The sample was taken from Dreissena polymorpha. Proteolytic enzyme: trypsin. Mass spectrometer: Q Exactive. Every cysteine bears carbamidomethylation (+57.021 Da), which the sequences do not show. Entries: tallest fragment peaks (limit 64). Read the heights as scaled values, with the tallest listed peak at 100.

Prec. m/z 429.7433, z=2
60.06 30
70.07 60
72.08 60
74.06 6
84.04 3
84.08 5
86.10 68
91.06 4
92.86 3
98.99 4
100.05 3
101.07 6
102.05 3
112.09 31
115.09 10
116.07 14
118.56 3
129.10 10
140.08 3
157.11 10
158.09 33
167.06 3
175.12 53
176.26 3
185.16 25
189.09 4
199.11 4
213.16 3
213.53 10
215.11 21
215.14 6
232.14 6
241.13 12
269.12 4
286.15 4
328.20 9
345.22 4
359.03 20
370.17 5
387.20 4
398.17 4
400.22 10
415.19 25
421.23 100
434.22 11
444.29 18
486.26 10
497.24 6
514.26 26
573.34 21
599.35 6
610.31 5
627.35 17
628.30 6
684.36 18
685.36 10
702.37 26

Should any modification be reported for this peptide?
No.

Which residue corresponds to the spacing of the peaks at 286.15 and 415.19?
Spacing 129.04 -> glutamate (E), residue mass 129.04.

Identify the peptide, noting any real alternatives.
REEVLGR (confidence 0.99)

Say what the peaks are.
y1 = 175.12; y2 = 232.14; y3 = 345.22; y4 = 444.29; y5 = 573.34; y6 = 702.37; b2 = 286.15; b3 = 415.19; b4 = 514.26; b5 = 627.35; b6 = 684.36; y1-H2O = 157.11; y1-NH3 = 158.09; y2-NH3 = 215.11; y3-NH3 = 328.20; y6-NH3 = 685.36; b2-NH3 = 269.12; b3-NH3 = 398.17; b4-NH3 = 497.24; b5-NH3 = 610.31; a3 = 387.20; a4 = 486.26; a5 = 599.35; parent-NH3^2+ = 421.23; internal-VL-CO = 185.16; internal-VL = 213.16; imm V = 72.08; imm E-H2O = 84.04; imm L/I = 86.10; imm E = 102.05; imm R-NH3 = 112.09

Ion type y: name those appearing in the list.
y1, y2, y3, y4, y5 and y6.